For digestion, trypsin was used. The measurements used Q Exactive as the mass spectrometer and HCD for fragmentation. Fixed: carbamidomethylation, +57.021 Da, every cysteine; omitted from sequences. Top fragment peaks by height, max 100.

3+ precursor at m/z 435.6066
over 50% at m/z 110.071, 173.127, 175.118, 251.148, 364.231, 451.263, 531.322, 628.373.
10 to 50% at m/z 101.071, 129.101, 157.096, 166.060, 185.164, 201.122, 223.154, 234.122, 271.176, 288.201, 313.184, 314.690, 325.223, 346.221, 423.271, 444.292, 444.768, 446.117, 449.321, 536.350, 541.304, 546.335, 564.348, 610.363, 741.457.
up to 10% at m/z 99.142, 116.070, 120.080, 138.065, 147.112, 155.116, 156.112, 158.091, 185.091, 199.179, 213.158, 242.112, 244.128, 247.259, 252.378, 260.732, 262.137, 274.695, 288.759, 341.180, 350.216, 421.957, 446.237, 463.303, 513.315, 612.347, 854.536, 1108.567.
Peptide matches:
* TVLHLIPSGVLR, probability 99%
Modifications: none | Error: +0.3 ppm | Matched intensity: 79% | Precursor neutral mass: 1303.798 Da
Fragment annotation: 175.118: y1, 288.201: y2, 444.292: y4, 531.322: y5, 628.373: y6, 314.690: y6^2, 741.457: y7, 854.536: y8, 201.122: b2, 451.263: b4, 564.348: b5, 158.091: y1-17, 271.176: y2-17, 513.315: y5-18, 610.363: y6-18, 546.335: b5-18, 173.127: a2, 423.271: a4, 536.350: a5, 129.101: int(GV-28), 157.096: int(GV), 185.091: int(PS), 185.164: int(VL-28), 213.158: int(VL), 223.154: int(LH-28), 242.112: int(PSG), 244.128: int(SGV), 251.148: int(LH), 341.180: int(PSGV), 350.216: int(VLH), 364.231: int(LHL), 463.303: int(VLHL), 110.071: immonium H